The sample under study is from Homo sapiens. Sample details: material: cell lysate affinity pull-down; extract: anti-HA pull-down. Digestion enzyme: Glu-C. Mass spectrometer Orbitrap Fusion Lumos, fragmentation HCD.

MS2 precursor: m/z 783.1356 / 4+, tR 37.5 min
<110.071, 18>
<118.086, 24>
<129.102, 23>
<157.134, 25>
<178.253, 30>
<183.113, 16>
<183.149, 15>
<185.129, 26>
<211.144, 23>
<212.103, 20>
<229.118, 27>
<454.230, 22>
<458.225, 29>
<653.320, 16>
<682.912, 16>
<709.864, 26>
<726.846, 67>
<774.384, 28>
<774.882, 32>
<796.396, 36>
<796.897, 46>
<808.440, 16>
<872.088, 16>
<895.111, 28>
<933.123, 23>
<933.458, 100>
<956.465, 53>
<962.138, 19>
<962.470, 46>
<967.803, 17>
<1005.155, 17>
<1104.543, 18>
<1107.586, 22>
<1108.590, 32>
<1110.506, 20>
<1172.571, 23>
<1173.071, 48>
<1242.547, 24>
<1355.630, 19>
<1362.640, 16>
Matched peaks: 110.07 immonium H, 118.09 y1, 157.13 a2, 185.13 b2, 229.12 y2-NH3, 454.23 int PLGAD, 796.40 b16 2+, 796.90 b16 2+ isotope, 933.12 b27 3+, 933.46 y17-NH3 2+, 962.14 b28 3+, 962.47 b28 3+ isotope, 1172.57 b22 2+, 1173.07 b22 2+ isotope, 1362.64 b14
Best hit: IASGFRQGGASQSDKTPEELFHPLGADSQV
Probability correct: 0.60
Other possibilities: none of these (0.40)